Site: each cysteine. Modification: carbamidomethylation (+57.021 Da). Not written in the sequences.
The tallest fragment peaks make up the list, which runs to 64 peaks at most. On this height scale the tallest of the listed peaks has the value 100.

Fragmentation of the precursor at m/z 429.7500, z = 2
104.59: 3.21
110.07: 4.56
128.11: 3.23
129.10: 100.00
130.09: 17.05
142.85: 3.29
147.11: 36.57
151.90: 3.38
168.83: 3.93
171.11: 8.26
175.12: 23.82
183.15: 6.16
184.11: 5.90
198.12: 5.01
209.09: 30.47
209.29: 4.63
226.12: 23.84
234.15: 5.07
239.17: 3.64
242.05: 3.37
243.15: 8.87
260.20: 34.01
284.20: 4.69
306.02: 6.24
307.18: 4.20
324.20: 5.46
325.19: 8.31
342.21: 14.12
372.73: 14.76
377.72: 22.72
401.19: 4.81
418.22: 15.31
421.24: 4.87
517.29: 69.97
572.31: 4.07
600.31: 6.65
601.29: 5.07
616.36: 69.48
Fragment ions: y1 +R 175.12 | y3 +GW 418.22 | y4 +V 517.29 | y5 +V 616.36 | y6^2+ +K 372.73 | b2 +NK 243.15 | b3 +V 342.21 | y3-17 401.19 | b2-17 226.12 | b3-18 324.20 | b3-17 325.19 | prec-17^2+ 421.24
Ranking:
1. NKVVGWR	99%
Theoretical neutral mass: 857.4872 Da; Share of listed intensity explained: 44%; Neutral mass: 857.485 Da; Residues whose order the peaks leave open: G5-W6

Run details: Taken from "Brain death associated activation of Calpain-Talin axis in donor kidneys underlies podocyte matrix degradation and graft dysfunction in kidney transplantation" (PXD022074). The sample analysed here came from Homo sapiens. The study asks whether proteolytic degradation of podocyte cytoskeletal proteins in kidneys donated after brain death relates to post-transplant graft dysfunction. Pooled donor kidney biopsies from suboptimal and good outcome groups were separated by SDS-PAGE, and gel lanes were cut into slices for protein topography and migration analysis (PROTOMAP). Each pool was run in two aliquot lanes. The digest was prepared with trypsin. Measured on Q Exactive HF.